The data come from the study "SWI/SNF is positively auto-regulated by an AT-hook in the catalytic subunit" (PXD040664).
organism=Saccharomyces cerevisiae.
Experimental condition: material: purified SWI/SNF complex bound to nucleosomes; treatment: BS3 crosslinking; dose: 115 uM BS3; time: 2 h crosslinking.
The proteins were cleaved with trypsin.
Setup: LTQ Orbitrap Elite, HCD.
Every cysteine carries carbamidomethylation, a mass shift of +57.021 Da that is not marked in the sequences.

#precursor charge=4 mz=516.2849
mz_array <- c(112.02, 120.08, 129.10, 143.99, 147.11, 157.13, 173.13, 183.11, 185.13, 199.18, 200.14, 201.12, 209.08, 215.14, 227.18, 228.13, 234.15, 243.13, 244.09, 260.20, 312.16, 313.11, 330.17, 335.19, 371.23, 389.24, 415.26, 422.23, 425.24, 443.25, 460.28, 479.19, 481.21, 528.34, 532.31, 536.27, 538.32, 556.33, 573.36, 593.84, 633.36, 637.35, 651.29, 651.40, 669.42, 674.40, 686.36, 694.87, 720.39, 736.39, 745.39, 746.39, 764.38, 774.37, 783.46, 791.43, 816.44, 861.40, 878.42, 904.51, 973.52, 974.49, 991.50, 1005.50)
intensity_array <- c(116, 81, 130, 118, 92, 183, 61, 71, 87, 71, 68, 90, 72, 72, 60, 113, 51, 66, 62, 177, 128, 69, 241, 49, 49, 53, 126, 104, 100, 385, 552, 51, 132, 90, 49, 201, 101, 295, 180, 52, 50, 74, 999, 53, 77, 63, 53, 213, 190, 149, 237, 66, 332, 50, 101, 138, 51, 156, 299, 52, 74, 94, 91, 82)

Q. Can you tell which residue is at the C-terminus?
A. Lysine [K].

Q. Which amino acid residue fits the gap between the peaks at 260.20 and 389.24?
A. It works out to 129.04, which fits glutamate (E) (residue mass 129.04).

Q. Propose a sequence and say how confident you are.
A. KKESETLKELSDTIAELK
P(correct): 0.99
Not ruled out: nothing close

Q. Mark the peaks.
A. b2++ = 129.10, y1 = 147.11, b4-H2O++ = 228.13, y2 = 260.20, int ELS-H2O = 312.16, int ELS = 330.17, y3-H2O = 371.23, y3 = 389.24, b11+++ = 425.24, y4-NH3 = 443.25, y4 = 460.28, y5-NH3 = 556.33, y5 = 573.36, b10++ = 593.84, b11++ = 637.35, y6 = 674.40, b12-NH3++ = 686.36, b12++ = 694.87, b13-H2O++ = 736.39, b13++ = 745.39, b7 = 816.44

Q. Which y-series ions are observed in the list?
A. y1, y2, y3, y4, y5 and y6.

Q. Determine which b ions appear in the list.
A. b2, b7, b10, b11, b12 and b13.